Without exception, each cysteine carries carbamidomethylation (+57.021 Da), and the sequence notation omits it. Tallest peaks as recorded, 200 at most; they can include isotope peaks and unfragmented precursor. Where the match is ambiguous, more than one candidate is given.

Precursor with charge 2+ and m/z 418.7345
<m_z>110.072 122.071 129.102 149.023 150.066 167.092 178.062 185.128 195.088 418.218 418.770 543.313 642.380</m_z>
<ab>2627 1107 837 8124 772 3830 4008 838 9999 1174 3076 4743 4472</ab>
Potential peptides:
1) GHVSSLAR(+10.01) 0.85
2) anything else 0.15
Calculated mass: 835.4540 Da
Mass error: +0.6 ppm
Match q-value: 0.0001
Observed mass: 835.454 Da
Interpreted peaks: 195.09 b2, 543.31 y5, 642.38 y6, 167.09 a2, 110.07 imm H, 185.13 y1

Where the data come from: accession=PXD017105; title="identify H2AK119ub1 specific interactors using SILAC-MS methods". Species sampled: Homo sapiens. The sample: strain: HEK293T; material: nuclear extract pull-down; extract: mononucleosome pull-down, in-gel digest; bait: H2AK119ub1 mononucleosome and unmodified H2A mononucleosome mixed. Digestion enzyme: trypsin. These are HCD spectra acquired on Q Exactive.